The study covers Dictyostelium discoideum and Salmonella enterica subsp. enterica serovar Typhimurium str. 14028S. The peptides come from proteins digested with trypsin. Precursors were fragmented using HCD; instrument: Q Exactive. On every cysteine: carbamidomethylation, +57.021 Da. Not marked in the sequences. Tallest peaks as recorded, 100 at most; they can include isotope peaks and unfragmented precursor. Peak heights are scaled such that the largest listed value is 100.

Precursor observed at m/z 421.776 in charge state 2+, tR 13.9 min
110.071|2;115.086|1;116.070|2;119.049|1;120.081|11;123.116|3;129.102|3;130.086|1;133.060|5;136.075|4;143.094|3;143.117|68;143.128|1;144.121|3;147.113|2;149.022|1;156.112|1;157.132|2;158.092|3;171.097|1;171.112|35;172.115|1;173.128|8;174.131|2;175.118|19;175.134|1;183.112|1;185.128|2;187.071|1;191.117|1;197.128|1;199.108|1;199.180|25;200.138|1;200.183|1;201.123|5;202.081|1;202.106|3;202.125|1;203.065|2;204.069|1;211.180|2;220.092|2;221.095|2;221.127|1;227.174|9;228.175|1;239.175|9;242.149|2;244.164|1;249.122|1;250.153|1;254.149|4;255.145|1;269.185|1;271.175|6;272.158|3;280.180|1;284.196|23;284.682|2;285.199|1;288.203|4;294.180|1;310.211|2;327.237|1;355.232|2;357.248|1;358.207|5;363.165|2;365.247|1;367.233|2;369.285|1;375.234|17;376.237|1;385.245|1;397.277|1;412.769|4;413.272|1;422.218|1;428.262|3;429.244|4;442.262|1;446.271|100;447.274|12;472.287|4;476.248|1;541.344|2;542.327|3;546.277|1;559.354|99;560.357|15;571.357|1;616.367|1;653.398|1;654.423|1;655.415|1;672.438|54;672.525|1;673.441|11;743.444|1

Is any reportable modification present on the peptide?
None.

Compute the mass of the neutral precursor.
(m/z − 1.00728) × 2 = 841.537 Da.

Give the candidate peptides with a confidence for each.
GLLLASIR
Match confidence: 0.99

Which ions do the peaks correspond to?
175.118	y1
288.203	y2
375.234	y3
446.271	y4
559.354	y5
280.180	y5++
672.438	y6
171.112	b2
284.196	b3
397.277	b4
158.092	y1-NH3
271.175	y2-NH3
358.207	y3-NH3
428.262	y4-H2O
429.244	y4-NH3
541.344	y5-H2O
542.327	y5-NH3
654.423	y6-H2O
655.415	y6-NH3
143.117	a2
369.285	a4
412.769	precursor-H2O++
157.132	internal LA-CO
173.128	internal SI-CO
183.112	internal SI-H2O
185.128	internal LA
199.180	internal LL-CO
201.123	internal SI
227.174	internal LL
254.149	internal LAS-H2O
272.158	internal LAS
385.245	internal LLAS
144.121	a2 isotope
172.115	b2 isotope
174.131	internal SI-CO isotope
175.134	internal SI-CO 2nd isotope
200.183	internal LL-CO isotope
202.125	internal SI isotope
285.199	b3 isotope
376.237	y3 isotope
413.272	precursor-H2O++ isotope
447.274	y4 isotope
560.357	y5 isotope
673.441	y6 isotope

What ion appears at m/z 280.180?
At m/z 280.180 the ion is y5++, which denotes the last 5 residues (LASIR), charge 2+.

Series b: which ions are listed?
b2, b3 and b4.

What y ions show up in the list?
y1, y2, y3, y4, y5 and y6.

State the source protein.
2-oxoisovalerate dehydrogenase subunit beta, mitochondrial (bkdB, Q55FN7, Dictyostelium discoideum), residues 201 to 208.